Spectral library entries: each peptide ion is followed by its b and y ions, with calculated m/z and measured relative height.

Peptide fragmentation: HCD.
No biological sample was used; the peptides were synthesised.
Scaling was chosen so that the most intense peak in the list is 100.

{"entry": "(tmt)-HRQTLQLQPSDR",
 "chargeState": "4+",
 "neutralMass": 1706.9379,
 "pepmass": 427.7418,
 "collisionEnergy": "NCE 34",
 "peak_list": [[175.119,13,"y1"],[237.619,6,"y4++"],[251.484,1,"b4+++"],[290.146,2,"y2"],[326.198,2,"b3++"],[331.865,4,"b6+++"],[376.722,8,"b4++"],[377.178,7,"y3"],[433.264,26,"b5++"],[474.231,64,"y4"],[497.293,100,"b6++"],[553.835,17,"b7++"],[617.865,3,"b8++"],[865.521,1,"b5"],[993.579,2,"b6"]]}

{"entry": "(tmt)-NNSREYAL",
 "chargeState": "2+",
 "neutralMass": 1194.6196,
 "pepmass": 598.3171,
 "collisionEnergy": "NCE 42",
 "peak_list": [[132.102,52,"y1"],[203.139,55,"y2"],[344.213,52,"b1"],[351.198,100,"b4++"],[366.202,8,"y3"],[415.720,73,"b5++"],[458.256,62,"b2"],[497.251,48,"b6++"],[532.770,27,"b7++"],[545.288,85,"b3"],[651.346,12,"y5"],[738.378,15,"y6"],[852.421,18,"y7"]]}

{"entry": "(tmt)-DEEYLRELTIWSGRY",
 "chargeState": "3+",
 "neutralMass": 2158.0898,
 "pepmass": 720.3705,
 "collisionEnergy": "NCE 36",
 "peak_list": [[182.081,27,"y1"],[338.182,5,"y2"],[345.197,58,"b1"],[395.204,15,"y3"],[474.240,42,"b2"],[482.236,39,"y4"],[498.269,8,"y8++"],[518.269,61,"b6++"],[582.790,36,"b7++"],[603.282,100,"b3"],[639.332,20,"b8++"],[640.841,9,"y10++"],[668.315,95,"y5"],[689.856,70,"b9++"],[697.383,37,"y11++"],[746.398,67,"b10++"],[766.346,90,"b4"],[778.915,49,"y12++"],[781.399,41,"y6"],[839.438,33,"b11++"],[843.436,25,"y13++"],[879.430,29,"b5"],[882.447,52,"y7"],[882.954,19,"b12++"],[907.957,46,"y14++"],[911.465,28,"b13++"],[995.531,25,"y8"],[1124.573,30,"y9"]]}

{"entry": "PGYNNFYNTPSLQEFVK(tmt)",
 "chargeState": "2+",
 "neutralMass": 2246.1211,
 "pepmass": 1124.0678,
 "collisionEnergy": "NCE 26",
 "peak_list": [[155.081,2,"b2"],[318.145,5,"b3"],[376.276,49,"y1"],[432.188,17,"b4"],[475.344,12,"y2"],[546.231,13,"b5"],[622.413,16,"y3"],[693.299,15,"b6"],[751.455,16,"y4"],[856.362,15,"b7"],[879.514,14,"y5"],[970.405,11,"b8"],[992.598,6,"y6"],[1071.453,20,"b9"],[1079.630,7,"y7"],[1176.683,100,"y8"],[1277.730,21,"y9"],[1368.622,3,"b12"],[1391.773,17,"y10"],[1554.837,11,"y11"]]}

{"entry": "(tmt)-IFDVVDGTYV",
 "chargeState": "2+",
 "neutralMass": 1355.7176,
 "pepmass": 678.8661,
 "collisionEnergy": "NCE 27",
 "peak_list": [[118.086,4,"y1"],[281.150,100,"y2"],[343.254,9,"b1"],[605.350,13,"b3"],[704.418,71,"b4"],[803.486,75,"b5"],[918.513,32,"b6"],[975.535,32,"b7"],[1076.583,99,"b8"]]}

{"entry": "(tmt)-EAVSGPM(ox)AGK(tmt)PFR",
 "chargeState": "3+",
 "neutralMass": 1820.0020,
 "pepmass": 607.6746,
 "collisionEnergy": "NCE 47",
 "peak_list": [[175.119,62,"y1"],[322.187,3,"y2"],[359.213,87,"b1"],[388.753,4,"y4++"],[419.240,32,"y3"],[430.250,100,"b2"],[452.782,12,"y6++"],[529.318,69,"b3"],[603.337,2,"y9++"],[616.350,25,"b4"],[673.372,49,"b5"],[770.425,3,"b6"],[776.498,1,"y4"],[833.519,5,"y5"],[904.557,5,"y6"]]}

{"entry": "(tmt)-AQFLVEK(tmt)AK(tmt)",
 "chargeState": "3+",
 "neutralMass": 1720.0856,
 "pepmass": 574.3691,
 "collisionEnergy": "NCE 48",
 "peak_list": [[301.207,80,"b1"],[376.276,52,"y1"],[402.789,8,"y3++"],[429.266,100,"b2"],[447.313,43,"y2"],[516.845,4,"y5++"],[573.387,4,"y6++"],[576.334,72,"b3"],[689.418,55,"b4"],[788.487,24,"b5"],[804.571,8,"y3"],[917.529,17,"b6"],[933.613,7,"y4"],[1032.682,4,"y5"]]}